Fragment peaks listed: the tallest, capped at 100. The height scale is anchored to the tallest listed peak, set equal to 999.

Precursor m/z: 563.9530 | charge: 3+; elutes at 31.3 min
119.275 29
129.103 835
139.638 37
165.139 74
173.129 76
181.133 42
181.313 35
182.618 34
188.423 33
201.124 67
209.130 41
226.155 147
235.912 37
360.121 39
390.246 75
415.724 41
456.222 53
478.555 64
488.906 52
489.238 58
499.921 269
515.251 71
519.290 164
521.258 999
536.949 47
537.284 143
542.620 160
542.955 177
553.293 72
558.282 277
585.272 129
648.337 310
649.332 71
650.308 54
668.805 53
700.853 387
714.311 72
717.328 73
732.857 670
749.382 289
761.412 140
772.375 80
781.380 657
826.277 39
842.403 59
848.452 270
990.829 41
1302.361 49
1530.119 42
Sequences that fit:
- KPPM[Oxidation]DEKSLEESRK [0.99]
Theoretical neutral mass: 1688.8403 Da
Precursor mass error: -1.9 ppm
Bonds covered: 10 of 13
Source protein: Glutathione S-transferase A2 (GSTA2, P09210)
Location: 205-218
Organism: Homo sapiens
Fragment matches: 521.26 [y13+++], 129.10 [y1-H2O], 732.86 [y12++], 781.38 [y13++], 700.85 [y12-CH4SO++], 648.34 [y5], 749.38 [y13-CH4SO++], 558.28 [prec-NH3+++], 848.45 [y7], 542.96 [prec-CH4SO+++ M+1], 519.29 [y4], 542.62 [prec-CH4SO+++], 226.16 [b2], 761.41 [y6], 585.27 [b5], 772.38 [b13++], 173.13 [internal-SL-CO], 390.25 [y3], 553.29 [y9++], 714.31 [b6], 201.12 [internal-SL], 842.40 [b7], 489.24 [y12+++ M+1], 456.22 [b8-H2O++], 488.91 [y12+++], 209.13 [b2-NH3], 415.72 [y7-H2O++], 360.12 [internal-PM[Oxidation]D]

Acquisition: Sampled organism(s): Homo sapiens. Sample details: method: Q Exactive, LC-MS/MS. The peptides come from proteins digested with trypsin. Ions fragmented via HCD.